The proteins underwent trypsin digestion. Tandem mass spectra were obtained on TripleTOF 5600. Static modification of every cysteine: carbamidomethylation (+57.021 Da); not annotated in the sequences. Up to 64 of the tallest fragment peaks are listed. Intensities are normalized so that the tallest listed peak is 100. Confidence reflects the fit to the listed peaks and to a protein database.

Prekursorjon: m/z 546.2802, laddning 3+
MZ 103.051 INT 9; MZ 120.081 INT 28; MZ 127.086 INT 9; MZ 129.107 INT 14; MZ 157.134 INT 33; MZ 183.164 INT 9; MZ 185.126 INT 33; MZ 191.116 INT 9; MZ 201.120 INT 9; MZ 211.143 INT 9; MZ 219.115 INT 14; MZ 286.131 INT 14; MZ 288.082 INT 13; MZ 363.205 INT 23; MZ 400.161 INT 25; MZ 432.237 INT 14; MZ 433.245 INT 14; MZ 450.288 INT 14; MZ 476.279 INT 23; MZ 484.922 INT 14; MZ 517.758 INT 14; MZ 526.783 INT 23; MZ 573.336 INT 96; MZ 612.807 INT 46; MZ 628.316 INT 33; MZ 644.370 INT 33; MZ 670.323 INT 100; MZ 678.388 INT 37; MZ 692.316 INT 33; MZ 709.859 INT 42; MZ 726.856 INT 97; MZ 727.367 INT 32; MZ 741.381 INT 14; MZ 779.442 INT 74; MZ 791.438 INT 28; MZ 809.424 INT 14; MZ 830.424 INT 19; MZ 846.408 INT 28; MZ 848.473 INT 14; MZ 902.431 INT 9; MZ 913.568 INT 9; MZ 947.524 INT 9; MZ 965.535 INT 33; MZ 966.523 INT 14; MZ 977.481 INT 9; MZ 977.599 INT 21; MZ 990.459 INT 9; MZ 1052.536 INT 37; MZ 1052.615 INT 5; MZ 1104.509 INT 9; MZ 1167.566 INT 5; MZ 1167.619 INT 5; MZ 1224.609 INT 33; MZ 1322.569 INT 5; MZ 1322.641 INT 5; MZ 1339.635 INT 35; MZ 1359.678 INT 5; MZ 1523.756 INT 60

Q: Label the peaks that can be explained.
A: {"y3 +FKR": 450.288, "y5 +DI": 678.388, "y6 +T": 779.442, "y7 +W": 965.535, "y8 +S": 1052.536, "y8^2": 526.783, "y9 +D": 1167.566, "y10 +G": 1224.609, "y10^2": 612.807, "y11 +D": 1339.635, "y11^2": 670.323, "y12^2 +L": 726.856, "y13 +A": 1523.756, "b2 +LA": 185.126, "y7-H2O": 947.524, "a2": 157.134, "DGD internal": 288.082, "imm F": 120.081}

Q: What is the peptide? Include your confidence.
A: LALDGDSWTDIFKR
Assignment confidence: 0.99
Could also be: n/a